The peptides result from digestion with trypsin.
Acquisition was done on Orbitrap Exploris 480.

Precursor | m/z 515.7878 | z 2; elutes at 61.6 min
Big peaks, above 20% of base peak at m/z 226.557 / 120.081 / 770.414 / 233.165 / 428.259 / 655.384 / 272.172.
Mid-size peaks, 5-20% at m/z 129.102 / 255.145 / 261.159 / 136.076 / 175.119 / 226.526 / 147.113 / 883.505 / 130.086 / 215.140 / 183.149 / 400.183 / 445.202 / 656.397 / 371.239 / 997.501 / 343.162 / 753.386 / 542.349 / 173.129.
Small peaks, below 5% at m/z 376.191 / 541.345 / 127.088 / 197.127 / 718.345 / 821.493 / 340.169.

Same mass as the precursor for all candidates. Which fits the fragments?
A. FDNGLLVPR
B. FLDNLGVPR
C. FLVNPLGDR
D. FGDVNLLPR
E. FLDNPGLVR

B (FLDNLGVPR). Count the b and y ions that match: 4 for A, 10 for B, 4 for C, 3 for D and 7 for E.

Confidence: 0.99
Peak assignments: 120.081 is imm. F, 175.119 is y1, 197.127 is internal VP, 233.165 is a2, 255.145 is y2-17, 261.159 is b2, 272.172 is y2, 343.162 is internal LDN, 371.239 is y3, 376.191 is b3, 400.183 is internal DNLG, 428.259 is y4, 541.345 is y5, 655.384 is y6, 753.386 is y7-17, 770.414 is y7, 883.505 is y8